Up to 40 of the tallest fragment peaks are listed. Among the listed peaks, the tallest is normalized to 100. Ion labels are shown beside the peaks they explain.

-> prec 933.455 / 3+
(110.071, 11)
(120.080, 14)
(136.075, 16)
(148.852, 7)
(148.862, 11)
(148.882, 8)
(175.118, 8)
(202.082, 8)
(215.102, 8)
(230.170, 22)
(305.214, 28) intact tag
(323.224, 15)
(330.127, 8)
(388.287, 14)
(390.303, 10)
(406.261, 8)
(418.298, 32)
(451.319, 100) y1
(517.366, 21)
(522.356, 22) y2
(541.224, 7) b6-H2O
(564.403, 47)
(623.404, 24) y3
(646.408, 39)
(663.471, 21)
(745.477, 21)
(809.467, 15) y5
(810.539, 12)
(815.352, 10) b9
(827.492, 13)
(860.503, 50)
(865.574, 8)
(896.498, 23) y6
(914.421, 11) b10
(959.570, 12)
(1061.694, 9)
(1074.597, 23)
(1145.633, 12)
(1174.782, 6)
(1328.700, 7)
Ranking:
1. AEGSDVANAVLDGADC(cam)IMLSGETAK(tmtpro) | 90%
Modified residues: carbamidomethylation on C16 and a TMTpro tag on K25 | Elemental formula: C109[13C]7H193N29[15N]2O44S2 | Monoisotopic mass: 2797.3435 Da

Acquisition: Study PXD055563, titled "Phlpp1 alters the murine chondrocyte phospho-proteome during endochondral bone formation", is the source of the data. Sample: Mus musculus. Experimental condition: material: chondrocytes; extract: total protein (unenriched); fraction: 02. Digested with trypsin. Note that the instrument was Orbitrap Fusion Lumos.